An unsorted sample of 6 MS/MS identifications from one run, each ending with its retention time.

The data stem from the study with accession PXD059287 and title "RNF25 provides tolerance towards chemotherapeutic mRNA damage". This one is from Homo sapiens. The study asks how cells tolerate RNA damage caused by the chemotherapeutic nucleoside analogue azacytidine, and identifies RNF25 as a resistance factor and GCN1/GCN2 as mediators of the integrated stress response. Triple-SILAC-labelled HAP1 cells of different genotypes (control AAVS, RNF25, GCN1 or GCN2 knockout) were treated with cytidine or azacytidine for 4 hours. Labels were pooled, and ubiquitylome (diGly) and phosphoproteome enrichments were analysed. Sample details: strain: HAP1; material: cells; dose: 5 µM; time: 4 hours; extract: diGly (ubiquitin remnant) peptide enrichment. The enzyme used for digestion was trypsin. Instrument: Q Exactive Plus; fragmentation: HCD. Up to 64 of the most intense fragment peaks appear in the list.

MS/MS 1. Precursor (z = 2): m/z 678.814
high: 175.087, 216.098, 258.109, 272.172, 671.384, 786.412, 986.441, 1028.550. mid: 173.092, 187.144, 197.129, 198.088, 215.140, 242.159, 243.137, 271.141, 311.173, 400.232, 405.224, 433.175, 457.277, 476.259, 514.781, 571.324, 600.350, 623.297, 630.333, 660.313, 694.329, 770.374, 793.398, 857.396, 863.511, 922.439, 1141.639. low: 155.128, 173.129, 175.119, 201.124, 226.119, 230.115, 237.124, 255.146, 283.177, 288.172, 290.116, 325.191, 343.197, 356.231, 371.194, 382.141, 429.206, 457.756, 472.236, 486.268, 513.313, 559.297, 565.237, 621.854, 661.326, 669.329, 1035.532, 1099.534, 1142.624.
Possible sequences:
  GAEIEYAM(+15.99)AYSK(+8.01) - firm, 99%
Labelled peaks: y1 (155.128), y2 (242.159), y3 (405.224), y4 (476.259), y5 (623.297), y6 (694.329), y7 (857.396), y7(2+) (429.206), y8 (986.441), y9 (1099.534), b3 (258.109), b4 (371.194), y5-CH4SO (559.297), y6-CH4SO (630.333), y7-CH4SO (793.398), y8-CH4SO (922.439), y9-CH4SO (1035.532), a3 (230.115), a4 (343.197), AM(+15.99)A internal (290.116), YAM(+15.99) internal (382.141)
RT (min): 39.1

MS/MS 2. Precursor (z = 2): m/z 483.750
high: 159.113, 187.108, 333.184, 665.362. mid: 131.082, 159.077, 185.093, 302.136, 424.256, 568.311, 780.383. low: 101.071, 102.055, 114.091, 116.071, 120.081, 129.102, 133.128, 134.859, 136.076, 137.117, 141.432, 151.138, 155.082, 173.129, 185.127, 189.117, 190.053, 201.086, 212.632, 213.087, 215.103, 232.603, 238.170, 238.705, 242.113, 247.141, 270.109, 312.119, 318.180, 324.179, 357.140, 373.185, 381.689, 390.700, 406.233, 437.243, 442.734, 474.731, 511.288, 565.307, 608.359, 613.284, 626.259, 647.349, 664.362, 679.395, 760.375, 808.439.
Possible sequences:
  SVDPGSPAAR(+10.01) - firm, 99%
Labelled peaks: y1 (185.127), y4 (424.256), y5 (511.288), y6 (568.311), y7 (665.362), y7(2+) (333.184), y8 (780.383), y8(2+) (390.700), b2 (187.108), b3 (302.136), y5-H2O(2+) (247.141), y7-H2O (647.349), y7-H2O(2+) (324.179), y8-H2O(2+) (381.689), a2 (159.113), PG internal (155.082), SP internal (185.093), DP internal (213.087), VD internal (215.103), PGS internal (242.113), DPG internal (270.109), DPGS internal (357.140)
RT (min): 20.4

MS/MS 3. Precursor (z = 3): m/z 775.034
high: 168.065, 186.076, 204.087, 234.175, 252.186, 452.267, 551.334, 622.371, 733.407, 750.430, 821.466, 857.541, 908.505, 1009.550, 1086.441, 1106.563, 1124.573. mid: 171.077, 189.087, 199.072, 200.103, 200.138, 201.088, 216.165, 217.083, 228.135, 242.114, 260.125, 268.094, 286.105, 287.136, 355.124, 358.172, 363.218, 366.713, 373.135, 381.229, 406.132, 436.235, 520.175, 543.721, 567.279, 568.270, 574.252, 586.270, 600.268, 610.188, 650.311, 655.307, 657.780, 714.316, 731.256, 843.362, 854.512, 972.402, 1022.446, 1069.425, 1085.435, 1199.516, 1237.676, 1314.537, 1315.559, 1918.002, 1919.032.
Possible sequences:
  TK(+4.03)SDMM(+15.99)EENIDTSAQAVAETK(+4.03) - good, 90%
  TK(+4.03)SDM(+15.99)MEENIDTSAQAVAETK(+4.03) - speculative, 5%
Labelled peaks under the best match: y2 (252.186), y3 (381.229), y4 (452.267), y5 (551.334), y6 (622.371), y7 (750.430), y8 (821.466), y9 (908.505), y10 (1009.550), y11 (1124.573), y12 (1237.676), b2 (234.175), b4 (436.235), b5 (567.279), b6 (714.316), b7 (843.362), b8 (972.402), b9 (1086.441), b9(2+) (543.721), b10 (1199.516), b10(2+) (600.268), b11 (1314.537), b11(2+) (657.780), y3-H2O (363.218), y7-NH3 (733.407), y7-H2O(2+) (366.713), y11-H2O (1106.563), b2-H2O (216.165), b6-CH4SO (650.311), b9-CH4SO (1022.446), b9-NH3 (1069.425), TS-H2O internal (171.077), TS internal (189.087), DT-H2O internal (199.072), AQ internal (200.103), NI-CO internal (200.138), AE internal (201.088), DT internal (217.083), NI internal (228.135), TSA-H2O internal (242.114), TSA internal (260.125), SAQ internal (287.136), EEN-H2O internal (355.124), SAQA internal (358.172), EEN internal (373.135), M(+15.99)EE internal (406.132), M(+15.99)EEN internal (520.175)
RT (min): 37.4

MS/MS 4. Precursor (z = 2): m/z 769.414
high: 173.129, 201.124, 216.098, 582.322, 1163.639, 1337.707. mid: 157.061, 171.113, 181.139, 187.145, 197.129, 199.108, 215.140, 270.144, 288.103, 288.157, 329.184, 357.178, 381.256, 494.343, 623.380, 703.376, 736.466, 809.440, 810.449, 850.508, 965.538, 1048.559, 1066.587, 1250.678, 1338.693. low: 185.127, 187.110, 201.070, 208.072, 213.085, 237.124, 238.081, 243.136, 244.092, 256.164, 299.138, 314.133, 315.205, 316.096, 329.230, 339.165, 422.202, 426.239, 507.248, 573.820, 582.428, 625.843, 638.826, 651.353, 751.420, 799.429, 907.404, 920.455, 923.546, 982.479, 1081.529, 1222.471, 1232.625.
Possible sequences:
  SLSSPTDNLELSLR(+6.02) - firm, 99%
Labelled peaks: y1 (181.139), y3 (381.256), y4 (494.343), y5 (623.380), y6 (736.466), y7 (850.508), y8 (965.538), y9 (1066.587), y10 (1163.639), y10(2+) (582.322), y11 (1250.678), y11(2+) (625.843), y12 (1337.707), b2 (201.124), b3 (288.157), y9-H2O (1048.559), b3-H2O (270.144), b4-H2O (357.178), a2 (173.129), PT-CO internal (171.113), PT internal (199.108), LE-CO internal (215.140), LE internal (243.136), PTD internal (314.133)
RT (min): 58.3

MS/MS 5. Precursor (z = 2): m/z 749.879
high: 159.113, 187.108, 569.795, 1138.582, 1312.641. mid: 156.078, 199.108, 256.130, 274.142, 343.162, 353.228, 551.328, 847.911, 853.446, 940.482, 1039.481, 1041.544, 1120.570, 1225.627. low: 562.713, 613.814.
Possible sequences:
  SVSSPTSSNTPTPTK(+8.01) - firm, 99%
Labelled peaks: y3 (353.228), y5 (551.328), y8 (853.446), y9 (940.482), y11 (1138.582), y11(2+) (569.795), y12 (1225.627), y13 (1312.641), b2 (187.108), b3 (274.142), y11-H2O (1120.570), b3-H2O (256.130), b4-H2O (343.162), a2 (159.113), PT internal (199.108)
RT (min): 24.4

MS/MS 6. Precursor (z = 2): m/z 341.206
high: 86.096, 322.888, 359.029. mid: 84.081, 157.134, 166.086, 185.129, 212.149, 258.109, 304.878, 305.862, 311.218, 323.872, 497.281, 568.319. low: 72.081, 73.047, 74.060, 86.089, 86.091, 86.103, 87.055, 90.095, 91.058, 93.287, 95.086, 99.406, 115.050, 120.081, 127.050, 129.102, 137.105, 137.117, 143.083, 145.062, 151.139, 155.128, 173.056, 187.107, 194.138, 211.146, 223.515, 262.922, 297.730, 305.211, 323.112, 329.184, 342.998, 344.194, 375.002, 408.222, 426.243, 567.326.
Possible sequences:
  LAADVGK(+8.01) - firm, 99%
Labelled peaks: y1 (155.128), y2 (212.149), y3 (311.218), y4 (426.243), y5 (497.281), y6 (568.319), b2 (185.129), y1-H2O (137.117), y2-H2O (194.138), a2 (157.134), AA internal (143.083), AAD internal (258.109), V immonium (72.081), L/I immonium (86.096)
RT (min): 20.3